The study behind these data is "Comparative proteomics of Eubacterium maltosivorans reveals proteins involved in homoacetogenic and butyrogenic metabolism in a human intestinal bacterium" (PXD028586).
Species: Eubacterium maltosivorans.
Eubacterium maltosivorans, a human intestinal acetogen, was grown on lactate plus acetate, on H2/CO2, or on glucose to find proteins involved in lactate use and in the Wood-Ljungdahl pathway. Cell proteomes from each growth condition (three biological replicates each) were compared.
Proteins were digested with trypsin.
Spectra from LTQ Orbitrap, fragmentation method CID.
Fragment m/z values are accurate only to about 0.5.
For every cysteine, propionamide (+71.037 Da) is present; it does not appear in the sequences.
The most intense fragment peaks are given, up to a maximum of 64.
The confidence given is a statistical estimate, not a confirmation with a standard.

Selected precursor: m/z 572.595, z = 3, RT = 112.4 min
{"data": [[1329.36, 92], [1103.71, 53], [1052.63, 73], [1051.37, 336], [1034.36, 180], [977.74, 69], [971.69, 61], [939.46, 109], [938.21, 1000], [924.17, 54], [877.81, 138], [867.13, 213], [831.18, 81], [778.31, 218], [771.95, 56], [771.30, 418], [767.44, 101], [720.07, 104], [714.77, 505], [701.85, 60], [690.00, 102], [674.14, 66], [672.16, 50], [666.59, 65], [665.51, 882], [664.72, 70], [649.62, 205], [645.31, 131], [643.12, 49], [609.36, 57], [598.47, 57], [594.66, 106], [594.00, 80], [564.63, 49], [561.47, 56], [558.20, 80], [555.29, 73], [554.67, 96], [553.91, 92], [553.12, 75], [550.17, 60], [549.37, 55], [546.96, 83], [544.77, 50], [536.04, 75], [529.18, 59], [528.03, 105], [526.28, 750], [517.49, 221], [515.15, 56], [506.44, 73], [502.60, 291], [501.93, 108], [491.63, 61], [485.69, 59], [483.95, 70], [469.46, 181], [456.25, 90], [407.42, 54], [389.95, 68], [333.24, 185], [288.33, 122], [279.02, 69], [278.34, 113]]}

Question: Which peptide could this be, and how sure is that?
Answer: NYESEEDALYDVLR
Assignment confidence: 0.99

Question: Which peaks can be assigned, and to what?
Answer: y2 at 288.33, y5^2 at 333.24, b8^2 at 469.46, b9^2 at 526.28, b11^2 or y5 at 665.51, b12^2 at 714.77, y12^2 at 720.07, b13^2 at 771.30, y6 at 778.31, b7 at 867.13, b8 at 938.21, b9-NH3 at 1034.36, b9 at 1051.37, b11 at 1329.36